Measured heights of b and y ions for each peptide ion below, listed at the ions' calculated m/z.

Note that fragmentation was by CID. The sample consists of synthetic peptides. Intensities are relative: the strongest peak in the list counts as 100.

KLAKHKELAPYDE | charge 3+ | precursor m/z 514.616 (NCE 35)
[
  697.893,100 "b12^2"
  640.380,80 "b11^2"
  707.325,31 "y6"
  707.372,31 "y12^2"
  263.087,20 "y2"
  474.803,11 "b8^2"
  523.203,11 "y4"
  441.318,10 "b4"
  551.264,5 "y9^2"
  594.241,5 "y5"
  558.848,4 "b10^2"
  148.060,4 "y1"
  418.261,4 "b7^2"
  426.151,3 "y3"
  578.377,2 "b5"
  1019.636,2 "b9"
  353.740,2 "b6^2"
  313.223,1 "b3"
  615.312,1 "y10^2"
  242.186,1 "b2"
  289.692,1 "b5^2"
  948.599,1 "b8"
  964.462,1 "y8"
  835.515,1 "b7"
  836.367,1 "y7"
  706.472,1 "b6"
  1101.521,1 "y9"
  157.115,1 "b3^2"
  510.322,1 "b9^2"
  221.163,1 "b4^2"
]

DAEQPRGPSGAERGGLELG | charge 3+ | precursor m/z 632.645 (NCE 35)
[
  854.406,100 "b17^2"
  855.432,46 "y17^2"
  726.881,33 "y15^2"
  790.911,15 "y16^2"
  789.885,9 "b16^2"
  598.271,5 "b12^2"
  444.173,4 "b4"
  600.304,4 "y13^2"
  316.114,3 "b3"
  910.948,3 "b18^2"
  676.321,3 "b13^2"
  533.749,3 "b11^2"
  733.343,2 "b15^2"
  189.123,1 "y2"
  187.071,1 "b2"
  697.326,1 "b6"
  571.794,1 "y12^2"
  830.437,1 "y8"
  754.348,1 "b7"
  426.204,1 "b8^2"
  678.355,1 "y14^2"
  523.267,1 "y11^2"
  704.832,1 "b14^2"
  701.394,1 "y7"
  958.495,1 "y10"
  318.166,1 "y3"
  469.720,1 "b9^2"
  541.225,1 "b5"
  488.271,1 "y5"
  479.751,1 "y10^2"
  498.231,1 "b10^2"
  431.250,1 "y4"
  451.241,1 "y9^2"
  901.474,1 "y9"
  851.401,1 "b8"
  938.433,1 "b9"
  351.201,1 "y7^2"
  1045.527,1 "y11"
  349.167,1 "b6^2"
  1066.491,1 "b11"
  995.454,1 "b10"
  1142.580,1 "y12"
]